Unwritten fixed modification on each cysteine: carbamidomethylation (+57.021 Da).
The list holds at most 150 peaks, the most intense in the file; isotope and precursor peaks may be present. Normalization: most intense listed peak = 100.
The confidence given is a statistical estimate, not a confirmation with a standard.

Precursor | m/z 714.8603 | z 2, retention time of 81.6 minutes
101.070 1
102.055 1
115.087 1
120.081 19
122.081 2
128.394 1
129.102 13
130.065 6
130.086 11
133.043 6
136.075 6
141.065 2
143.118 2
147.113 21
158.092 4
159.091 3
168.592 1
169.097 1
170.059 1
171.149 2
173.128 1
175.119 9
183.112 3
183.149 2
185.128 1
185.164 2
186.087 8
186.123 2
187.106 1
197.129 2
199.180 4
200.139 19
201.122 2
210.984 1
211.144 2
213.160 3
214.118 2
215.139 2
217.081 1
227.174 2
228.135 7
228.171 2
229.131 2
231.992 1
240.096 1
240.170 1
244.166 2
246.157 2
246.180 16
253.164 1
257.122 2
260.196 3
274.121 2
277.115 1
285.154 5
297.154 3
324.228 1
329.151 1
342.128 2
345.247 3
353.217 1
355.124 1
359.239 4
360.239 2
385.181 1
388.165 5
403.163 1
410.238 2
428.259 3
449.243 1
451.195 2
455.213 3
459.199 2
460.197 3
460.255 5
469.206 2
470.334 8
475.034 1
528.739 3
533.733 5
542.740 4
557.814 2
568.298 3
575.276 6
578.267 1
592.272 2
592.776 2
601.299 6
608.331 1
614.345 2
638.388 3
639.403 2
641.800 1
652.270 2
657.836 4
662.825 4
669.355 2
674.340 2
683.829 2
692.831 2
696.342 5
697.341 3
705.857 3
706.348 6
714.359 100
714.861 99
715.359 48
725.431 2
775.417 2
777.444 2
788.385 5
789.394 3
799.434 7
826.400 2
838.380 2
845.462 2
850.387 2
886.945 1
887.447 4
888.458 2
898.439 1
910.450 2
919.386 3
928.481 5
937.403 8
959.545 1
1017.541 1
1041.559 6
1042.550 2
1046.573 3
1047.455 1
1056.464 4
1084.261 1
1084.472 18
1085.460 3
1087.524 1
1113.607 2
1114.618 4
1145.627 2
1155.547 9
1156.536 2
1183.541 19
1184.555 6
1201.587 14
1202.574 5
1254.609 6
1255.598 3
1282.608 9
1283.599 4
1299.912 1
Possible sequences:
* NLCLEPTSFVVK plus a sodium ion in place of a proton (+21.982 Da), site not determined, probability 0.90
Protein match: 33 kDa subunit of oxygen evolving system of photosystem II (AXG93_4295s1910, A0A176WD99)
Fragment assignments:
120.081  F immonium
129.102  y1-H2O+
130.086  y1-NH3+
133.043  C(cam) immonium
147.113  y1+
200.139  a2+
228.135  b2+
228.171  y2-H2O+
246.180  y2+
274.121  LC internal
345.247  y3+
388.165  b3+
601.299  y10++
652.270  b5+
657.836  y11++
705.857  precursor-H2O++
706.348  precursor-NH3++
714.861  precursor++
715.359  precursor++ isotope
777.444  y7+
919.386  b8-H2O+
928.481  y8+
937.403  b8+
1041.559  y9+
1084.472  b9+
1155.547  a10+
1183.541  b10+
1201.587  y10+
1254.609  a11+
1282.608  b11+

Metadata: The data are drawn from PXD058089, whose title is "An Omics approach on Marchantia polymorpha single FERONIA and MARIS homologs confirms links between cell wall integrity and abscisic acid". The sample was prepared from Marchantia polymorpha. The sample: run type: fraction series; material: thallus with rhizoids; pooled conditions: Tak-1, Tak-2, Mpfer-1, Mpmri-1; extract: strong cation exchange fractionation; fraction: SCX fraction 6. Proteins were cut into peptides with trypsin. Instrument used: Q Exactive Plus. Fragmentation used: HCD.